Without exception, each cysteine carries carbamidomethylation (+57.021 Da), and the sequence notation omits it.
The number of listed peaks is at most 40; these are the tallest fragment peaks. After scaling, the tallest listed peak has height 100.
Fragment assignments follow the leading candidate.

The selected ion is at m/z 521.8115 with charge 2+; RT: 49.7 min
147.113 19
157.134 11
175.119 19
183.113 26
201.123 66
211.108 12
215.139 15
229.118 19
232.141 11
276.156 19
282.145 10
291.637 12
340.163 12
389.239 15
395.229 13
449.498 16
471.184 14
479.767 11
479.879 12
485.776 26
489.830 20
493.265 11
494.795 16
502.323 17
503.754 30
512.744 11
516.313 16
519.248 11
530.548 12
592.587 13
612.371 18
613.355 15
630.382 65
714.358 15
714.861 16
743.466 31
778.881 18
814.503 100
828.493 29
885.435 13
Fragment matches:
y1 +K 147.113
y2 +E 276.156
y3 +L 389.239
y4 +L 502.323
y5 +Q 630.382
y6 +L 743.466
y7 +A 814.503
b2 +EV 229.118
y5-H2O 612.371
y5-NH3 613.355
b2-H2O 211.108
b3-H2O 282.145
b4-H2O 395.229
a2 201.123
Potential peptides:
  EVALQLLEK	0.99
Molecular formula: C47H83N11O15 | Error: +1.4 ppm | Matched intensity: 50% | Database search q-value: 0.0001 | From protein: Membrane protein FtsH1 (TGME49_259260, S8F7C1) | Location: 883-891 | Measured neutral mass: 1041.608 Da

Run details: Taxon: Toxoplasma gondii ME49. The digest was prepared with trypsin.